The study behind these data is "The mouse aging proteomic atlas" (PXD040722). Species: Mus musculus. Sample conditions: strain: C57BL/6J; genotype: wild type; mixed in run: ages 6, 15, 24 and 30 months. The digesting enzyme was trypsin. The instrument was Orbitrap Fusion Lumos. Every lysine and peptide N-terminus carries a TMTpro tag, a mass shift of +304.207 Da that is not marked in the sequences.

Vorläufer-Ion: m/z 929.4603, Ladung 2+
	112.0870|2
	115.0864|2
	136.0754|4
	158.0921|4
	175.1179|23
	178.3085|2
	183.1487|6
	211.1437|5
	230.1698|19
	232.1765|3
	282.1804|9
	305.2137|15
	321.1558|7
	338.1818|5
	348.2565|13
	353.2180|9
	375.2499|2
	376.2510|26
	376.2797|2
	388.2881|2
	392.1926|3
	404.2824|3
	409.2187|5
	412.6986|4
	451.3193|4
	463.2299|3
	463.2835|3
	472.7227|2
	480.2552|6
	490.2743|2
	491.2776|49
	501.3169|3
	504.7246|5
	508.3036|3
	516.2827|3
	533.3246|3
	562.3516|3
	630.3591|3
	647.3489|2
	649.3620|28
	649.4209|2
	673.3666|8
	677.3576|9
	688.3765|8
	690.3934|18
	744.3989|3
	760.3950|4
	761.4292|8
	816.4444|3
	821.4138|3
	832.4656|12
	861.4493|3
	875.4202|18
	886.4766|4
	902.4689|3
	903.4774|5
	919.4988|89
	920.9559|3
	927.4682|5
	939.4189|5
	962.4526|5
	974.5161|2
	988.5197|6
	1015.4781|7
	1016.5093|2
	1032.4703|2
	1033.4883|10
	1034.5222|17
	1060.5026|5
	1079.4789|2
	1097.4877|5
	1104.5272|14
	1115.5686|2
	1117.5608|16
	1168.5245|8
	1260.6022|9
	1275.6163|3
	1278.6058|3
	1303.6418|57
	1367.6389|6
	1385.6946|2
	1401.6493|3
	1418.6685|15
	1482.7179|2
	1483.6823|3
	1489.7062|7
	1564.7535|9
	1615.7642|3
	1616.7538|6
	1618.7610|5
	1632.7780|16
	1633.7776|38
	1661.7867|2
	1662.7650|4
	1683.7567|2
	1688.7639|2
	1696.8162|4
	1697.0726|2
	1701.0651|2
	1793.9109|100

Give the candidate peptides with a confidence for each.
1) ADWM[Oxidation]DSAAPLAAYR - 99%

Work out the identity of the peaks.
immonium R-17 112.0870
immonium Y 136.0754
y1-17 158.0921
y1 175.1179
int PL-28 183.1487
int PL 211.1437
int APL 282.1804
whole tag 305.2137
y2-17 321.1558
y2 338.1818
a1 348.2565
int AAPL 353.2180
b1 376.2510
y3-17 392.1926
y3 409.2187
y4-17 463.2299
a2 463.2835
y4 480.2552
b2 491.2776
int PLAAY 516.2827
a3 649.3620
y6-17 673.3666
b3 677.3576
y6 690.3934
y7-17 744.3989
b4-64 760.3950
y7 761.4292
y8 832.4656
b5-64 875.4202
y9-17 902.4689
y9 919.4988
b5 939.4189
b6-64 962.4526
y10-18 1016.5093
b7-64 1033.4883
y10 1034.5222
b7-18 1079.4789
b7 1097.4877
b8-64 1104.5272
y11-64 1117.5608
b8 1168.5245
y12-64 1303.6418
y12 1367.6389
b11-64 1385.6946
y13-64 1418.6685

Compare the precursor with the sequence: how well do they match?
m/z calculated: 929.4599. Resulting error: +0.5 ppm.

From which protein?
Peroxisomal acyl-coenzyme A oxidase 3 (Acox3, Q9EPL9), residues 506 to 519.